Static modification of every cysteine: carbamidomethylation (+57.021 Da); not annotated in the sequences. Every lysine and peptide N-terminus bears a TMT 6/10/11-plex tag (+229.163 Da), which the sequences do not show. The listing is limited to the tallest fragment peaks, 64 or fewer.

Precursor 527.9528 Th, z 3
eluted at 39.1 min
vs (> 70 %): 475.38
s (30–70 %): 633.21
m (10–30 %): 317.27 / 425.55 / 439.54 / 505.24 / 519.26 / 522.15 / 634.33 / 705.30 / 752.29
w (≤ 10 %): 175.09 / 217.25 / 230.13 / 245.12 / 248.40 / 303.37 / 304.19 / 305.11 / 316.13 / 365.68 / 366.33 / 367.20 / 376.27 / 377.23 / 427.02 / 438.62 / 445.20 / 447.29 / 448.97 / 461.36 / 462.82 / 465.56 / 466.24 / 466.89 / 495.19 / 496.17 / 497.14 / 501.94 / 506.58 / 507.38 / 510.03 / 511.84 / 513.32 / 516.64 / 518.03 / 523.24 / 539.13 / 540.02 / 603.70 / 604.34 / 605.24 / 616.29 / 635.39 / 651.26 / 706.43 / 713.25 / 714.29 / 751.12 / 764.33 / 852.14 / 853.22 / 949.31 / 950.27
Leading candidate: HEHPFAEEK
Match confidence: 99%
Backbone bonds with an ion: 8 of 8 | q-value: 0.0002 | Source protein: EXPERA domain-containing protein (PAPYR_2956, A0ABQ8UNG2) | Location: 154-162 | Taxon: Paratrimastix pyriformis | Stretches of unproven order: none
Matched peaks: 317.27 (b3²⁺); 365.68 (b4²⁺); 367.20 (b1); 376.27 (y1); 377.23 (y1 13C); 439.54 (b5²⁺); 475.38 (y6²⁺); 496.17 (b2); 497.14 (b2 13C); 505.24 (y2); 522.15 (parent-H2O³⁺); 539.13 (b7²⁺); 603.70 (b8²⁺); 616.29 (y3-H2O); 633.21 (b3); 634.33 (y3); 635.39 (y3 13C); 705.30 (y4); 706.43 (y4 13C)

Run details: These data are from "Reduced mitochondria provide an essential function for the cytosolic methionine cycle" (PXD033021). Source species: Paratrimastix pyriformis. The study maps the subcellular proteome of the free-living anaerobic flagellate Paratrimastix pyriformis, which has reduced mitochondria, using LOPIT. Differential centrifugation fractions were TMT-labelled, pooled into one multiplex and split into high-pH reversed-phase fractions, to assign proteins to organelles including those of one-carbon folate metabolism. Conditions of this sample: material: cells; tmt channels: differential centrifugation subcellular fractions (LOPIT). Cleaved with trypsin. Spectra were acquired by CID fragmentation; the instrument was Orbitrap Fusion. Fragment tolerance: 0.5 m/z.